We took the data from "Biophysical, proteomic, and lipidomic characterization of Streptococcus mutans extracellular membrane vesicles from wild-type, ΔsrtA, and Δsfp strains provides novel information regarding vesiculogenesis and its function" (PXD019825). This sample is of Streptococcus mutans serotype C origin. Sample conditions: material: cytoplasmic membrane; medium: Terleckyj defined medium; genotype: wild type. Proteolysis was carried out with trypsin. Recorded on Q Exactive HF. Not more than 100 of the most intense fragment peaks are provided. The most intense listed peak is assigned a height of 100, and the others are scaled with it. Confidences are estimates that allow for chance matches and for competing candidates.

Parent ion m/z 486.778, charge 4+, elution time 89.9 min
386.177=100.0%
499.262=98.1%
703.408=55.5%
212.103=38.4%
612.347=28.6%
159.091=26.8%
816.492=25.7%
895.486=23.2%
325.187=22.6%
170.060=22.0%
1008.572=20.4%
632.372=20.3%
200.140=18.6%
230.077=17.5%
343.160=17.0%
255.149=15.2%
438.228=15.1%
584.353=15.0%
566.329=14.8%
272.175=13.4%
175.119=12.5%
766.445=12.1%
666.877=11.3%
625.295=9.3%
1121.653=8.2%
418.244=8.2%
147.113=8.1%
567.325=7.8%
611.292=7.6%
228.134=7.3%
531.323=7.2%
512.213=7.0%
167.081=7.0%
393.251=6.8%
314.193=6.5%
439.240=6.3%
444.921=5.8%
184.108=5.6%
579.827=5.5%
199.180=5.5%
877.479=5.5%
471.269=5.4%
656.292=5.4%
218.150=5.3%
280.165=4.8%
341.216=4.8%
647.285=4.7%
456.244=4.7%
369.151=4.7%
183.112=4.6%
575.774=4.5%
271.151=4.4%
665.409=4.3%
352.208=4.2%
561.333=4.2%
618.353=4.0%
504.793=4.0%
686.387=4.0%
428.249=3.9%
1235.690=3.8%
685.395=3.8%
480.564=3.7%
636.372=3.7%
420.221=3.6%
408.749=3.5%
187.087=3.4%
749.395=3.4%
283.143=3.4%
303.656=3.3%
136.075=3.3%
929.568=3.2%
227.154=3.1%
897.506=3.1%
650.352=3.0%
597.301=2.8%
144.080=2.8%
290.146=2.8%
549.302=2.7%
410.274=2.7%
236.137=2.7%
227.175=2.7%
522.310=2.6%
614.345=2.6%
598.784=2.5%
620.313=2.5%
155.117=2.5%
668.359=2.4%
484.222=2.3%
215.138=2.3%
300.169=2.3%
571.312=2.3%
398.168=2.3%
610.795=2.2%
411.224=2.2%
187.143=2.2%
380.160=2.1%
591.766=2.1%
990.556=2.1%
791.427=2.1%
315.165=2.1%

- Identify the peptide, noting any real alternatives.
  RNDLIPNLLETVKGYAK
Confidence: 99%
Close rivals: none found

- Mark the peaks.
  * 386.177 = b3
* 499.262 = b4
* 212.103 = internal-PN
* 612.347 = b5
* 895.486 = y8
* 325.187 = internal-IPN
* 1008.572 = y9
* 200.140 = y2-H2O
* 230.077 = internal-ND
* 343.160 = internal-NDL
* 584.353 = a5
* 566.329 = y5
* 766.445 = y7
* 666.877 = y12 2+
* 1121.653 = y10
* 147.113 = y1
* 228.134 = internal-NL
* 439.240 = y8-H2O 2+
* 444.921 = y12 3+
* 184.108 = internal-PN-CO
* 199.180 = internal-LI-CO
* 877.479 = y8-H2O
* 471.269 = a4
* 218.150 = y2
* 341.216 = internal-NLL
* 456.244 = internal-NDLI
* 369.151 = b3-NH3
* 271.151 = b2
* 561.333 = y10 2+
* 618.353 = y11 2+
* 504.793 = y9 2+
* 1235.690 = y11
* 420.221 = y4-H2O
* 136.075 = imm(Y)
* 549.302 = y5-NH3
* 227.175 = internal-LI
* 668.359 = internal-PNLLET
* 990.556 = y9-H2O

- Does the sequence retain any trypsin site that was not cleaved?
  Missed sites: 2, after R1 and K13.

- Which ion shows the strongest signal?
  The signal at m/z 386.177 is annotated b3: the first 3 residues (RND), charge 1+.

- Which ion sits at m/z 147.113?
  The peak at m/z 147.113 belongs to y1, i.e. the last residue (K), charge 1+.

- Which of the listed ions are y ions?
  y1, y2, y5, y7, y8, y9, y10, y11 and y12.